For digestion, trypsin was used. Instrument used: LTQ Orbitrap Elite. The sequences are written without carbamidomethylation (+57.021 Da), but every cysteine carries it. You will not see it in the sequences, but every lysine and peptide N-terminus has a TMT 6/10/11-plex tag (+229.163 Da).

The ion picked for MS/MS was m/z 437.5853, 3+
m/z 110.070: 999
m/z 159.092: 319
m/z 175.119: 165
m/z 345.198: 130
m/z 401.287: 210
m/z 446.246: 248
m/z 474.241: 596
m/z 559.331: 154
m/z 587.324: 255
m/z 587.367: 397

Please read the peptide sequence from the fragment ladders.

Precursor record: m/z 437.5853 | charge 3+ | neutral mass 1309.734 Da.

From a start of water plus a proton (19.018), the y ions read from the C-terminal end:
y1 175.119: +156.101 = R
y3 401.287: +226.168 = tentatively L/I + L/I
y4 587.367: +186.080 = W
From the end of the y ladder to the whole peptide (MH+): 723.37 = a stretch that the mass alone does not identify

Starting from a proton (1.007), the b series reads from the N-terminus:
b1 345.198: +344.191 = D with the terminal +229.16
b2 474.241: +129.043 = E
b3 587.324: +113.083 = L/I

From b 587.324, y 587.367 and the neutral mass: 137.06 = H

Partial sequence: DELHW(226.168 Da)R. Mass does not tell L from I, so L stands for either.

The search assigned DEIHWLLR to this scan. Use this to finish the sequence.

226.168: LL, 226.168 by calculation
Peptide mass: 1309.735 Da (calculated).

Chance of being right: 99%
Peak annotations: 110.070 = immonium H; 159.092 = immonium W; 175.119 = y1; 345.198 = b1; 401.287 = y3; 446.246 = a2; 474.241 = b2; 559.331 = a3; 587.324 = b3; 587.367 = y4